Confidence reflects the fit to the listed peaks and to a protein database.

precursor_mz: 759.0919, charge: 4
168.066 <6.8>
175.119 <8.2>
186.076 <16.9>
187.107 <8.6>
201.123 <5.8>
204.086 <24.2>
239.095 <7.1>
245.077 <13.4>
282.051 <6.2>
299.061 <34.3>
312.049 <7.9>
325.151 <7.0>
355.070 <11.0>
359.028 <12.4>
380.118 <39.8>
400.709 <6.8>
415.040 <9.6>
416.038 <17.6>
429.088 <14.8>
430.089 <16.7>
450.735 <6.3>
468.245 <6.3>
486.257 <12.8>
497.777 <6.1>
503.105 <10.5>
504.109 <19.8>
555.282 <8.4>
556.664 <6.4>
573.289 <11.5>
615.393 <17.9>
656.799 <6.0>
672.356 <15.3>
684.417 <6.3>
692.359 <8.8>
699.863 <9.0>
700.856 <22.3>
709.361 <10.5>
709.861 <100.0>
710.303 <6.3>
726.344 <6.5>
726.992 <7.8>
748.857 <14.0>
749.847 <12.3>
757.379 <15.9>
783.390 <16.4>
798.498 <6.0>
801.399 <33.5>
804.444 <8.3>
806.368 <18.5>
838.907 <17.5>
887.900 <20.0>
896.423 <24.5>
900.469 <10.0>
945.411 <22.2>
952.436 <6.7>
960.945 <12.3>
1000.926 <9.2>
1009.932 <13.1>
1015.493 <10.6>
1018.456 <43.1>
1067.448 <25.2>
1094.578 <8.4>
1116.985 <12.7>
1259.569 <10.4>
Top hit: DKELSVEVDEDYDEEEDVLS(+79.97)PSKKR
Confidence in the match: confident
Modifications: phosphorylation on S20
Calculated mass: 3032.3387 Da
Precursor error: -0.1 ppm
Bond coverage: 14 of 24
Stretches of unproven order: D1-L4, V18-S20, P21-K24
Interpreted peaks: 175.119: y1 | 615.393: y5 | 497.777: y8^2+ | 555.282: y9^2+ | 748.857: y12^2+ | 806.368: y13^2+ | 887.900: y14^2+ | 945.411: y15^2+ | 1009.932: y16^2+ | 1067.448: y17^2+ | 1116.985: y18^2+ | 486.257: b4 | 573.289: b5 | 672.356: b6 | 801.399: b7 | 900.469: b8 | 450.735: b8^2+ | 1015.493: b9 | 1259.569: b11 | 684.417: y6-98 | 699.863: y12-98^2+ | 757.379: y13-98^2+ | 838.907: y14-98^2+ | 896.423: y15-98^2+ | 960.945: y16-98^2+ | 1000.926: y16-18^2+ | 1018.456: y17-98^2+ | 468.245: b4-18 | 783.390: b7-18 | 187.107: internal SV | 201.123: internal LS | 245.077: internal DE

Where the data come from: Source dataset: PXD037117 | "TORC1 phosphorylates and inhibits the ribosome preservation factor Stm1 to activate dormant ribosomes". The study covers Saccharomyces cerevisiae and Homo sapiens. Conditions of this sample: extract: phosphopeptides (Fe(III)-IMAC enrichment). Acquired on Orbitrap Fusion Lumos.